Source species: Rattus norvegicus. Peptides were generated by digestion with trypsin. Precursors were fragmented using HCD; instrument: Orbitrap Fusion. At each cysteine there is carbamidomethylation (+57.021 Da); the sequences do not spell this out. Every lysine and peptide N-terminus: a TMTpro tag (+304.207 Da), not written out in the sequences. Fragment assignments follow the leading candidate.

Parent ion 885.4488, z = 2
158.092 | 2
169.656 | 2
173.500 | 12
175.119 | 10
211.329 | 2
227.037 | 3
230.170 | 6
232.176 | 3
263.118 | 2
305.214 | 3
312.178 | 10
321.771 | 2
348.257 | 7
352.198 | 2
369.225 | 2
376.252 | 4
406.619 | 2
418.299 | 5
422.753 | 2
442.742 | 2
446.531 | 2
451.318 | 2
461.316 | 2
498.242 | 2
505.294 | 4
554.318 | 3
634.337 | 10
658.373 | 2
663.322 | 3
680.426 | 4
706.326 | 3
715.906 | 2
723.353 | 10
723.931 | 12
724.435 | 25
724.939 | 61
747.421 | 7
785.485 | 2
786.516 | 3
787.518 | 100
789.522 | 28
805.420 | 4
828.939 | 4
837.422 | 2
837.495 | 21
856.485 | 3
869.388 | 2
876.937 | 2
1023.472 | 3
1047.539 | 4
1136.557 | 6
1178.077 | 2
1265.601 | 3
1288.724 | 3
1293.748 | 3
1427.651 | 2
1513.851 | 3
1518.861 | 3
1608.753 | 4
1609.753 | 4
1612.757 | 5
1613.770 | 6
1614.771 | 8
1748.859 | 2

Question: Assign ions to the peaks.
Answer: {"y(1)-17": 158.09, "y(1)": 175.12, "intact tag": 305.21, "y(2)": 312.18, "a(1)": 348.26, "b(1)": 376.25, "y(4)": 498.24, "b(2)": 505.29, "b(3)": 634.34, "y(6)-17": 706.33, "y(6)": 723.35, "b(4)": 747.42, "y(7)-17": 869.39, "parent-17^2+": 876.94, "y(8)": 1023.47, "b(6)": 1047.54, "y(9)": 1136.56, "y(10)": 1265.60}

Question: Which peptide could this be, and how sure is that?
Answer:
- AEELHYPQGEHR | 0.99

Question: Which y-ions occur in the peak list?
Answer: y1, y2, y4, y6, y8, y9 and y10.

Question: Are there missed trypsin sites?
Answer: Missed cleavages: none.

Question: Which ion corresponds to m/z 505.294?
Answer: It is b(2) at m/z 505.294: the first 2 residues (AE), charge 1+.

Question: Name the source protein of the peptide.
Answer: Reticulocalbin-2 (Rcn2, Q62703), residues 28 to 39.